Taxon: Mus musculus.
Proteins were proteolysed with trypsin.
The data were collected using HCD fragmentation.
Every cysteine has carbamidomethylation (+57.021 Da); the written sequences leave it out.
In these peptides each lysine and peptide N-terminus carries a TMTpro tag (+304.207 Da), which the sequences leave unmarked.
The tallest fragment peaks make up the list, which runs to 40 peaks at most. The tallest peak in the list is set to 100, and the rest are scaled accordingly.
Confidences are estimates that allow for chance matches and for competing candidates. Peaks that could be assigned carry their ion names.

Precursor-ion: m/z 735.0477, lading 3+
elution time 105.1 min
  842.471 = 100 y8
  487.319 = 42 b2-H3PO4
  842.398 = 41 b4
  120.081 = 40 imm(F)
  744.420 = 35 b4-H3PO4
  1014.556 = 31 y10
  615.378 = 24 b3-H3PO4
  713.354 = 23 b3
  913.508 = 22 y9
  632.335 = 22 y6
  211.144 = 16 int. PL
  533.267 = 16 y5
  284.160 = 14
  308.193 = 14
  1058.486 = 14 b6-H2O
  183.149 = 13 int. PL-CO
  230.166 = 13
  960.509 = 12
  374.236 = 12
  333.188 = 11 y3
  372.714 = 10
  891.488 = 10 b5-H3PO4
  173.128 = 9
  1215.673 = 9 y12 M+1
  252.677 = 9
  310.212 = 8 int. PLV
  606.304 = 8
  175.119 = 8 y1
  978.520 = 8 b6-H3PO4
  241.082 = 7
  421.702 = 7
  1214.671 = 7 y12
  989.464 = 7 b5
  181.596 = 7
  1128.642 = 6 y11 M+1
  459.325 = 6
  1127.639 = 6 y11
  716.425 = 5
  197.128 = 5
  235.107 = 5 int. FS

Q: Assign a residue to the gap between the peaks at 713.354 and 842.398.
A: The residue matching the gap of 129.044 is glutamate (E), residue mass 129.043.

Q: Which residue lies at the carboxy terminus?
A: Arginine (R).

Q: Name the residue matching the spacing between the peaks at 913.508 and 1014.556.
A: Here the gap is 101.048, a match for threonine (T) with its residue mass of 101.048.

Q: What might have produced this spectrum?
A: S[Phospho]IQEFSLTAPLVAESAR
Certainty: very strong
Could also be: n/a

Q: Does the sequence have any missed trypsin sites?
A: It has none.

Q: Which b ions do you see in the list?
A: b3, b4 and b5.